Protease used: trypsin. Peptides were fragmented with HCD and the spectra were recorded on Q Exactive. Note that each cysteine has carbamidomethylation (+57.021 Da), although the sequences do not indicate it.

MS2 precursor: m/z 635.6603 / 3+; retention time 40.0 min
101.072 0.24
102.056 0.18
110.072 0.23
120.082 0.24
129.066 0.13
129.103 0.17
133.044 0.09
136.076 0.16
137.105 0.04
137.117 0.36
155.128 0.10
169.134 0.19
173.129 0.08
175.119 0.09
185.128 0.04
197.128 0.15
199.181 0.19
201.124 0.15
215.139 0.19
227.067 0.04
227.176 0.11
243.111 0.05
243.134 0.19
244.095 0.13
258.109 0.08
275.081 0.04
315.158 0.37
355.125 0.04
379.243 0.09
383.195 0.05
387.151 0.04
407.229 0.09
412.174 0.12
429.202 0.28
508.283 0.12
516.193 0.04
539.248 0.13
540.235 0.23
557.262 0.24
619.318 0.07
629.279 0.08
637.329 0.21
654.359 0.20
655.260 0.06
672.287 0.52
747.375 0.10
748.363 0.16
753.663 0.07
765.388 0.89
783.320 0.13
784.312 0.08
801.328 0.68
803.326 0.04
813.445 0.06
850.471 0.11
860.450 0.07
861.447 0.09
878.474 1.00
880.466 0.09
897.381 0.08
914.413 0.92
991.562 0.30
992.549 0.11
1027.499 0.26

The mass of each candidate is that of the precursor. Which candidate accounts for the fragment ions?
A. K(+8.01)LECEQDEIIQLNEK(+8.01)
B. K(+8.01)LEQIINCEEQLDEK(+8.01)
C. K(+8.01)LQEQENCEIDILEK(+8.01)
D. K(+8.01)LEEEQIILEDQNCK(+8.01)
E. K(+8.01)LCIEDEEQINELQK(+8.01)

D
Tally of matched b and y ions: 3 for A, 2 for B, 1 for C, 15 for D and 2 for E.

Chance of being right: 99%
Fragment annotation: 155.128 is y1; 315.158 is y2; 429.202 is y3; 557.262 is y4; 672.287 is y5; 801.328 is y6; 914.413 is y7; 1027.499 is y8; 379.243 is b3; 508.283 is b4; 637.329 is b5; 765.388 is b6; 383.195 is b6^2+; 878.474 is b7; 991.562 is b8; 137.117 is y1-H2O; 412.174 is y3-NH3; 539.248 is y4-H2O; 540.235 is y4-NH3; 655.260 is y5-NH3; 783.320 is y6-H2O; 784.312 is y6-NH3; 897.381 is y7-NH3; 619.318 is b5-H2O; 747.375 is b6-H2O; 748.363 is b6-NH3; 861.447 is b7-NH3; 850.471 is a7; 199.181 is internal II-CO; 215.139 is internal LE-CO; 227.176 is internal II; 243.111 is internal QN; 243.134 is internal LE; 244.095 is internal DQ; 258.109 is internal EQ; 275.081 is internal NC; 387.151 is internal EEQ; 516.193 is internal EEEQ; 101.072 is imm Q; 102.056 is imm E; 133.044 is imm C(cam)